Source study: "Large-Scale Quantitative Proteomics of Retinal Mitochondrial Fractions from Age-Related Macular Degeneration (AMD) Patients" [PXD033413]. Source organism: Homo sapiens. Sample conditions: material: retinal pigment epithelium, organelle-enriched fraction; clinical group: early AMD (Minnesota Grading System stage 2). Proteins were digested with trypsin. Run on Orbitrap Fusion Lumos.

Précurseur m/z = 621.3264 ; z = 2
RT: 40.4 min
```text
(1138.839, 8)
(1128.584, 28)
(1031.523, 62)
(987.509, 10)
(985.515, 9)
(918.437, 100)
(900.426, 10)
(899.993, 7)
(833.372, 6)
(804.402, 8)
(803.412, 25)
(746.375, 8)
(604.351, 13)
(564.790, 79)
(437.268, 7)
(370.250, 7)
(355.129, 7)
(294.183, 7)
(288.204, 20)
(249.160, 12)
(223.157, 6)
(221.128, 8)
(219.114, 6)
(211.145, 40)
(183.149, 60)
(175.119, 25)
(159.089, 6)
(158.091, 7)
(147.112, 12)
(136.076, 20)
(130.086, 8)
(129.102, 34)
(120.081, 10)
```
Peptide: IPLS(fo)GSNQEIR
Certainty: 0.90
Mods: formylation on S4
Precursor error: -2.3 ppm
Intensity explained: 69%
Taxon: Homo sapiens
Assignments: {"175.119": "y1", "288.204": "y2", "746.375": "y6", "803.412": "y7", "918.437": "y8", "1031.523": "y9", "1128.584": "y10", "564.790": "y10 2+", "211.145": "b2", "158.091": "y1-NH3", "900.426": "y8-H2O", "183.149": "a2"}